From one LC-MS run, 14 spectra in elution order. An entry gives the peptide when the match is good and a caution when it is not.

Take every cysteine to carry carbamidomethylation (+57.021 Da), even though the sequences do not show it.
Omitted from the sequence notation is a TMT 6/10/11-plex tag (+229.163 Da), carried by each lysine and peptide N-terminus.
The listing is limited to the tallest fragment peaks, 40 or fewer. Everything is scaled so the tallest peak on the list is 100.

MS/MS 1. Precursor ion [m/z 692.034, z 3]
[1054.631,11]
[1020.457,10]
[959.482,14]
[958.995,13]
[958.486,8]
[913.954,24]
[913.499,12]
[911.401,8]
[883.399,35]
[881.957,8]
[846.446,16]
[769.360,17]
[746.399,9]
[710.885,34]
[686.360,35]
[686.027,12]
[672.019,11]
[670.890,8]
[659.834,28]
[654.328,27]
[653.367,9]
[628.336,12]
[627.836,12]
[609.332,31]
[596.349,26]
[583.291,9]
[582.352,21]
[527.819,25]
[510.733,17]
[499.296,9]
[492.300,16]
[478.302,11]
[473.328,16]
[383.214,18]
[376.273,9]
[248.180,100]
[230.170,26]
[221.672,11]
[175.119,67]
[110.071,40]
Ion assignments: 110.071 is Imm-H, 175.119 is y(1), 230.170 is whole tag, 383.214 is y(3), 510.733 is y(9)^2, 583.291 is y(5), 654.328 is y(6), 769.360 is y(7), 883.399 is y(8), 1020.457 is y(9)
Ranked matches:
  ARITYFAHNDAAEAHR with an M+2 precursor (prob. 0.80)

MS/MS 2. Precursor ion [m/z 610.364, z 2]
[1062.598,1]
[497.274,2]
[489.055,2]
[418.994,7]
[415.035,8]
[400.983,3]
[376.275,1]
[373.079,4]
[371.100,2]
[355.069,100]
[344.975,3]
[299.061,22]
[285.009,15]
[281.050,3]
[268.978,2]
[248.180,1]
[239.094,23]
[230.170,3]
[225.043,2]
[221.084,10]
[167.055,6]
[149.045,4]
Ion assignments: 230.170 is whole tag, 376.275 is y(1)
Ranked matches:
  QQGPFGK (prob. 0.45)

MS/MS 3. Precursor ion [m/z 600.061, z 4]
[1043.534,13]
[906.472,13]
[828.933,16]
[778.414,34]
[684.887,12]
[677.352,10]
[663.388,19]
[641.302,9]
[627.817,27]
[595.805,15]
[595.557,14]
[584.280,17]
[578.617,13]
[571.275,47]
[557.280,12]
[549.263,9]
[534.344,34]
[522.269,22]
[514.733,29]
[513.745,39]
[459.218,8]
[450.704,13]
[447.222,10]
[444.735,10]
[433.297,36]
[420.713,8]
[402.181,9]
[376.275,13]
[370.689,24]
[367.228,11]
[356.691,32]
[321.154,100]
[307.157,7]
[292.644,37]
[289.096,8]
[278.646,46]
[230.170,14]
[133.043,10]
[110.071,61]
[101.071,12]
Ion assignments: 101.071 is Imm-Q, 110.071 is Imm-H, 133.043 is Imm-C(cam), 230.170 is whole tag, 289.096 is internal CQ, 292.644 is b(3)^2, 321.154 is b(4)^2, 370.689 is b(5)^2, 376.275 is y(1), 402.181 is internal CQL, 433.297 is y(2), 444.735 is y(6)-H2O^2, 447.222 is b(2), 450.704 is b(6)^2, 514.733 is b(7)^2, 522.269 is y(7)^2, 534.344 is y(3), 571.275 is b(8)^2, 578.617 is b(13)^3, 584.280 is b(3), 595.557 is precursor-NH3^4, 595.805 is precursor-NH3^4+i, 627.817 is b(9)^2, 641.302 is b(4), 663.388 is y(4), 677.352 is b(10)^2, 684.887 is y(10)^2, 778.414 is y(5), 828.933 is y(12)^2, 906.472 is y(6), 1043.534 is y(7)
Ranked matches:
  GCHGVCQLLVHQDETGK with an M+1 precursor (prob. 0.99)
Formula: C95[13C]8H168N28[15N]2O31S2 | Backbone bonds with an ion: 15 of 16 | Stretches of unproven order: G1-C2

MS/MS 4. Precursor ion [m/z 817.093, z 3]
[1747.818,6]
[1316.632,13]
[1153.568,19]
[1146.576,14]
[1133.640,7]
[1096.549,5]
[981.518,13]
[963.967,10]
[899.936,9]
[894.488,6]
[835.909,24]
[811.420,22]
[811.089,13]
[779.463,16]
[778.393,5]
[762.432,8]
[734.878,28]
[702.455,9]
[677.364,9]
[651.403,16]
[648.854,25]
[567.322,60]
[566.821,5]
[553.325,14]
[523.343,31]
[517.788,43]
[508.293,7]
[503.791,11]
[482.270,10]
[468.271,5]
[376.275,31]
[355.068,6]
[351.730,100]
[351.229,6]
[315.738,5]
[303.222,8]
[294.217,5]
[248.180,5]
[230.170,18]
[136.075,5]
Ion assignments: 136.075 is Imm-Y, 230.170 is whole tag, 294.217 is b(1)^2, 351.730 is b(2)^2, 376.275 is y(1), 482.270 is b(4)^2, 517.788 is b(5)^2, 523.343 is y(2), 567.322 is b(6)^2, 648.854 is b(7)^2, 651.403 is y(3), 677.364 is b(8)^2, 702.455 is b(2), 734.878 is b(9)^2, 762.432 is y(4)-NH3, 778.393 is b(10)^2, 779.463 is y(4), 811.089 is precursor-H2O^3, 811.420 is precursor-NH3^3, 835.909 is b(11)^2, 894.488 is y(5), 899.936 is b(12)^2, 963.967 is b(13)^2, 981.518 is y(6), 1096.549 is y(7), 1133.640 is b(6), 1153.568 is y(8), 1316.632 is y(9), 1747.818 is y(13)
Ranked matches:
  KDCTAVYGDSDQQFK (prob. 0.99)
Formula: C98[13C]12H172N23[15N]3O34S | Backbone bonds with an ion: 13 of 14 | Source protein: ABC transporter substrate-binding protein (DQK91_15525, A0A6P1ZGX9) | Species: Oceanidesulfovibrio marinus | Stretches of unproven order: C3-T4

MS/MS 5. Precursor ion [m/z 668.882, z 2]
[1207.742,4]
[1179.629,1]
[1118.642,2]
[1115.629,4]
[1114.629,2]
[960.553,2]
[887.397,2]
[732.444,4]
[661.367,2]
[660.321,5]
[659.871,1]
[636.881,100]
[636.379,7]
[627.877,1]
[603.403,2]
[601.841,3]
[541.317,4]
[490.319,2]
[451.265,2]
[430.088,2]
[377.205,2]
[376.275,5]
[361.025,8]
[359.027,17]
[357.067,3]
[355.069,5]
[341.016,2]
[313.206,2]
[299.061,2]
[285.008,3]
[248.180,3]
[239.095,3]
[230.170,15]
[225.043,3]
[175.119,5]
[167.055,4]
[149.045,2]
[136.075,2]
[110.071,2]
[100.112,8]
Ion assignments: 230.170 is whole tag, 376.275 is y(1), 377.205 is b(1), 490.319 is y(2), 541.317 is b(3)-CH4SO, 603.403 is y(3), 636.881 is precursor-CH4SO^2, 659.871 is precursor-H2O^2, 732.444 is y(4), 960.553 is y(6)
Ranked matches:
  M[+15.9949]LN[+0.9840]ELNK (prob. 0.85)
Formula: C52[13C]8H103N11[15N]2O18S | Backbone bonds with an ion: 5 of 6 | Stretches of unproven order: L2-N3

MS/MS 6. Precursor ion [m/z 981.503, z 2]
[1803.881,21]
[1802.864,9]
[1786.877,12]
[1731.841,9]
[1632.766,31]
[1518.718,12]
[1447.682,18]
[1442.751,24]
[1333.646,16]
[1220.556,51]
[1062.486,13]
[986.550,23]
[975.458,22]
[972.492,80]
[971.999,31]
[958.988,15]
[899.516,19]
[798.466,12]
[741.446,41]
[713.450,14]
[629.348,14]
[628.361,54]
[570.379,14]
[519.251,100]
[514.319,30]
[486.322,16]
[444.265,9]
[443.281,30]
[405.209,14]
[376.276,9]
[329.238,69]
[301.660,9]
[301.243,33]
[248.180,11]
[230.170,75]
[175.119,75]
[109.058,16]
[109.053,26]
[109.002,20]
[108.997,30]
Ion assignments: 175.119 is y(1), 230.170 is whole tag, 301.243 is a(1), 329.238 is b(1), 405.209 is y(3), 443.281 is b(2), 486.322 is a(3), 514.319 is b(3), 519.251 is y(4), 628.361 is b(4), 713.450 is a(5), 741.446 is b(5), 798.466 is b(6), 899.516 is b(7), 971.999 is precursor-H2O^2, 972.492 is precursor-NH3^2, 975.458 is y(8), 986.550 is b(8), 1062.486 is y(9), 1220.556 is y(11), 1333.646 is y(12), 1442.751 is b(12), 1447.682 is y(13), 1518.718 is y(14), 1632.766 is y(15), 1786.877 is b(15)
Ranked matches:
  VNANIGTSPMLN[+0.9840]NTER with an M+1 precursor (prob. 0.90)
Formula: C78[13C]4H138N23[15N]O29S | Backbone bonds with an ion: 11 of 15 | Stretches of unproven order: P9-N12, T14-E15

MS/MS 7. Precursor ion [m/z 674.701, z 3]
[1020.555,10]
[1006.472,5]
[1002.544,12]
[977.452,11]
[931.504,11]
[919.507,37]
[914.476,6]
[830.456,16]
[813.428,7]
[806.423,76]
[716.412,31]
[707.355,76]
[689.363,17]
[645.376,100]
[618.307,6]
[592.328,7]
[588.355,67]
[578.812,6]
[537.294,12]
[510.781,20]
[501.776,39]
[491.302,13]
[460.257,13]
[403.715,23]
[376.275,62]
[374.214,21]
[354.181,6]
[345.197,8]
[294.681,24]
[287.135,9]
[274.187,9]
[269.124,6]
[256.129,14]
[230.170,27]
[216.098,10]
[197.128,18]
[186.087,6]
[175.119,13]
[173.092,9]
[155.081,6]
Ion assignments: 155.081 is internal GP, 173.092 is internal TA, 186.087 is internal NA, 216.098 is internal TN, 230.170 is whole tag, 269.124 is internal ATN-H2O, 287.135 is internal ATN, 294.681 is y(3)^2, 376.275 is y(1), 491.302 is y(2), 501.776 is y(8)^2, 588.355 is y(3), 592.328 is b(4), 645.376 is y(4), 707.355 is b(5), 716.412 is y(5), 806.423 is b(6), 813.428 is y(6)-NH3, 830.456 is y(6), 914.476 is y(7)-NH3, 919.507 is b(7), 931.504 is y(7), 1002.544 is y(8), 1020.555 is b(8)
Ranked matches:
  AAGYDVLTATNAGPDK (prob. 0.99)
Formula: C83[13C]8H146N20[15N]2O29 | Backbone bonds with an ion: 12 of 15 | Stretches of unproven order: A1-Y4

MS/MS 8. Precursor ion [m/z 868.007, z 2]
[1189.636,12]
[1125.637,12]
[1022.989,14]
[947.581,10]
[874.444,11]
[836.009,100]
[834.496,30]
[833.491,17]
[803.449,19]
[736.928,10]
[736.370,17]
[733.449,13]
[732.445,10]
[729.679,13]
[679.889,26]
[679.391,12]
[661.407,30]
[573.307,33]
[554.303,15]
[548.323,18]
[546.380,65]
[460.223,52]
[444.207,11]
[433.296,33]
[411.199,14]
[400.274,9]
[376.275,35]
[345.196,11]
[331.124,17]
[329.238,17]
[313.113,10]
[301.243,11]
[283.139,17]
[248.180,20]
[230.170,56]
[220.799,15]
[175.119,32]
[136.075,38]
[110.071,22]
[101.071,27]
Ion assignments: 230.170 is whole tag, 301.243 is a(1), 329.238 is b(1), 376.275 is y(1), 400.274 is b(2), 546.380 is y(3), 661.407 is y(4), 836.009 is precursor-CH4SO^2, 1125.637 is b(9)-CH4SO, 1189.636 is b(9)
Ranked matches:
  VAAM[+15.9949]TEILN[+0.9840]GIK (prob. 0.50)

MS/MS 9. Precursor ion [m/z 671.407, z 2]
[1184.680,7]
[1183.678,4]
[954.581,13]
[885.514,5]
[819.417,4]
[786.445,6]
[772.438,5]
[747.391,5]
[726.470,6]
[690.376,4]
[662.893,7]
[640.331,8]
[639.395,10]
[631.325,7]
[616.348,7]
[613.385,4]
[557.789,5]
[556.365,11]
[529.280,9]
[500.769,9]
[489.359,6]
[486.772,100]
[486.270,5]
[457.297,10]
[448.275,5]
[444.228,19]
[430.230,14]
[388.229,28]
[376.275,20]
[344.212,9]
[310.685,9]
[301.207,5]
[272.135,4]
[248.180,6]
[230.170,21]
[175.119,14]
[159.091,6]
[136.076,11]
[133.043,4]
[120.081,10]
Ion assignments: 175.119 is y(1), 230.170 is whole tag, 272.135 is y(2)-NH3, 344.212 is b(1), 388.229 is y(3), 457.297 is b(2), 556.365 is b(3), 613.385 is b(4), 662.893 is precursor-NH3^2, 726.470 is b(5), 786.445 is y(7), 885.514 is y(8), 954.581 is b(7)
Ranked matches:
  NLVGIIDVNR (prob. 0.99)
Formula: C56[13C]4H105N16[15N]O17 | Backbone bonds with an ion: 7 of 9 | Stretches of unproven order: I6-D7, V8-N9

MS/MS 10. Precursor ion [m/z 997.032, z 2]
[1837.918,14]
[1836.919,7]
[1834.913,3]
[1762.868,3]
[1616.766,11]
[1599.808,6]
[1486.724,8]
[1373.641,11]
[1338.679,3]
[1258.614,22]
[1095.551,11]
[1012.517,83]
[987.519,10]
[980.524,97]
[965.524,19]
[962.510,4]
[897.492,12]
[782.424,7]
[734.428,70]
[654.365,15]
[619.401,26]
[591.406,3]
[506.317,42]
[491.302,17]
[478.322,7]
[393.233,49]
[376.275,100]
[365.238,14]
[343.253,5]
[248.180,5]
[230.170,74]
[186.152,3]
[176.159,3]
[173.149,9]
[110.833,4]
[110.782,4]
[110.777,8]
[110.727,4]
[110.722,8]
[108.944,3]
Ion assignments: 230.170 is whole tag, 365.238 is a(1), 376.275 is y(1), 393.233 is b(1), 478.322 is a(2), 491.302 is y(2), 506.317 is b(2), 591.406 is a(3), 619.401 is b(3), 654.365 is y(3), 734.428 is b(4), 782.424 is y(4), 897.492 is b(5), 962.510 is y(6)-H2O, 980.524 is y(6), 987.519 is precursor-H2O^2, 1012.517 is b(6), 1095.551 is y(7), 1258.614 is y(8), 1338.679 is b(9), 1373.641 is y(9), 1486.724 is y(10), 1599.808 is y(11), 1616.766 is b(11)
Ranked matches:
  YLLDYDPTQYDK with an M+1 precursor (prob. 0.90)
Formula: C87[13C]8H140N16[15N]2O28 | Backbone bonds with an ion: 10 of 11 | Stretches of unproven order: P7-T8

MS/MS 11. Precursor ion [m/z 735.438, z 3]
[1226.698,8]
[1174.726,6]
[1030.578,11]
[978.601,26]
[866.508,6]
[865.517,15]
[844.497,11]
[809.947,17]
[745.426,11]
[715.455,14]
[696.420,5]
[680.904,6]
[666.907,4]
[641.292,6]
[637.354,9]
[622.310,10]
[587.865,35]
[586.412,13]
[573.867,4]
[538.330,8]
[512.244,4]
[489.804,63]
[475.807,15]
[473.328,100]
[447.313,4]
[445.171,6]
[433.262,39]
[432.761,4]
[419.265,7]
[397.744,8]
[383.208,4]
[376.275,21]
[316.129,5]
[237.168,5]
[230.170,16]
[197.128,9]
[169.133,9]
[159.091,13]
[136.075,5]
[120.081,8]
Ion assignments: 136.075 is Imm-Y, 159.091 is Imm-W, 230.170 is whole tag, 237.168 is y(2)^2, 376.275 is y(1), 383.208 is internal PVW, 445.171 is internal WEE, 473.328 is y(2), 586.412 is y(3), 641.292 is internal PVWEE, 715.455 is y(4), 844.497 is y(5), 1030.578 is y(6), 1226.698 is y(8)
Ranked matches:
  ARYTAAIPVWEELPK with an M+2 precursor (prob. 0.90)
Formula: C98[13C]8H166N22[15N]2O26 | Backbone bonds with an ion: 7 of 14 | Source protein: Phenylalanine--tRNA ligase beta subunit (pheT, A0ABX6NKZ4) | Species: Oceanidesulfovibrio marinus | Stretches of unproven order: A1-I7, P8-V9

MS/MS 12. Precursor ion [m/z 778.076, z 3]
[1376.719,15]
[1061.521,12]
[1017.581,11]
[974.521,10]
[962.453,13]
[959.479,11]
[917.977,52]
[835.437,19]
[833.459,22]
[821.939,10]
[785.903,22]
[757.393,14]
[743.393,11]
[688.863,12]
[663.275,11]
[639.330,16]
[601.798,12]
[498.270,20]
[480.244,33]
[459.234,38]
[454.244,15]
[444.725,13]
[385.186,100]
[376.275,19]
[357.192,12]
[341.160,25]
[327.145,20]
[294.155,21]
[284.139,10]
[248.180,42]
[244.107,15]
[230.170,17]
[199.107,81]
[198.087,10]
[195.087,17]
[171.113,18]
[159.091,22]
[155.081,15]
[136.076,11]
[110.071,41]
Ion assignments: 230.170 is whole tag, 835.437 is y(15)-NH3^2, 959.479 is b(7), 962.453 is y(8), 1061.521 is y(9)
Ranked matches:
  GMNIENAVVIVDETQNLSR with an M+1 precursor (prob. 0.60)

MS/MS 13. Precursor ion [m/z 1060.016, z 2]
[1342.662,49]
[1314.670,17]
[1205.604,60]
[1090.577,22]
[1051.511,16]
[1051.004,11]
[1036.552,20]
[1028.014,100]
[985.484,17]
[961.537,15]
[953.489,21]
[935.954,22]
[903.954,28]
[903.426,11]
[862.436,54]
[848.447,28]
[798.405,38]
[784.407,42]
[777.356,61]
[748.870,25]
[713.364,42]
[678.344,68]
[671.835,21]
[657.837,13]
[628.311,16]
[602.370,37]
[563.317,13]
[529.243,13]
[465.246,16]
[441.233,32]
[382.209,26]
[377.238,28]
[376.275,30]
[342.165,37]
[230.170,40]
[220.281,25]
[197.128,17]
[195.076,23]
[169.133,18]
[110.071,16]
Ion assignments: 110.071 is Imm-H, 230.170 is whole tag, 377.238 is b(1), 382.209 is internal PGVQ, 529.243 is internal PGVQM[+15.9949], 563.317 is b(2), 628.311 is internal PGVQM[+15.9949]V, 671.835 is b(9)^2, 678.344 is b(3), 713.364 is y(7)-CH4SO, 748.870 is b(11)^2, 777.356 is y(7), 798.405 is b(12)^2, 848.447 is b(5), 862.436 is b(13)^2, 935.954 is b(14)^2, 961.537 is b(6), 985.484 is b(15)^2, 1028.014 is precursor-CH4SO^2, 1051.004 is precursor-H2O^2, 1051.511 is precursor-H2O^2+i, 1090.577 is b(7), 1205.604 is b(8), 1314.670 is a(9), 1342.662 is b(9)
Ranked matches:
  FWDVALEDHPGVQM[+15.9949]VM (prob. 0.99)
Formula: C93[13C]4H144N21[15N]O27S2 | Backbone bonds with an ion: 13 of 15 | Source protein: sulfate adenylyltransferase (sat, A0A6P1ZKR7) | Species: Oceanidesulfovibrio marinus | Stretches of unproven order: V4-A5, P10-G11

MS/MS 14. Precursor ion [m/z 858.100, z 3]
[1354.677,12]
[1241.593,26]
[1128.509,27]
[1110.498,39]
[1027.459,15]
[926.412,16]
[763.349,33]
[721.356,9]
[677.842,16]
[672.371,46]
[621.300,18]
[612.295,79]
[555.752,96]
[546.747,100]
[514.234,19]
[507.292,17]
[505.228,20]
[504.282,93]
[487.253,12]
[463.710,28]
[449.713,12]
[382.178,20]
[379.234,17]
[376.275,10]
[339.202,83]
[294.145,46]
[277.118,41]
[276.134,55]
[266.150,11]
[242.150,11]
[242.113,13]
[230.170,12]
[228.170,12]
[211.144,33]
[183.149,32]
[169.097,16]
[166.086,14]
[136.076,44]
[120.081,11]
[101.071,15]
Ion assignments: 101.071 is Imm-Q, 120.081 is Imm-F, 136.076 is Imm-Y, 166.086 is y(1), 230.170 is whole tag, 266.150 is internal PAP, 276.134 is y(2)-H2O, 277.118 is y(2)-NH3, 294.145 is y(2), 339.202 is internal PLQ, 379.234 is internal PAPL, 487.253 is y(4)-NH3, 504.282 is y(4), 507.292 is internal PAPLQ, 672.371 is y(6), 763.349 is b(5), 926.412 is b(6), 1027.459 is b(7), 1110.498 is b(8)-H2O, 1128.509 is b(8), 1241.593 is b(9), 1354.677 is b(10)
Ranked matches:
  EGAM[+15.9949]EYTTIISATASEPAPLQF (prob. 0.90)
Formula: C111[13C]4H179N24[15N]O39S | Backbone bonds with an ion: 10 of 21 | Source protein: ATP synthase subunit alpha (atpA, A0A6P1ZNI9) | Species: Oceanidesulfovibrio marinus | Stretches of unproven order: E1-E5, S11-E16, P17-A18, P19-L20

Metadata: Origin (species): Oceanidesulfovibrio marinus. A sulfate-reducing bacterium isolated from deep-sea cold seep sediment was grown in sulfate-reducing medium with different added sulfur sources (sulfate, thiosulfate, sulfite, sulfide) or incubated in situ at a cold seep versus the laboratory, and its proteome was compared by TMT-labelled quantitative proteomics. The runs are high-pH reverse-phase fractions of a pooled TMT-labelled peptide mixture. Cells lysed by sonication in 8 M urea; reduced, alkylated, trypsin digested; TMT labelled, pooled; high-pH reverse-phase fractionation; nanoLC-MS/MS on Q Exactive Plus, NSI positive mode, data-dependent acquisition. Sample details: run type: fraction series; strain: CS1; material: cells. Digestion of the proteins employed trypsin. MS2 spectra: HCD, acquired on Q Exactive Plus.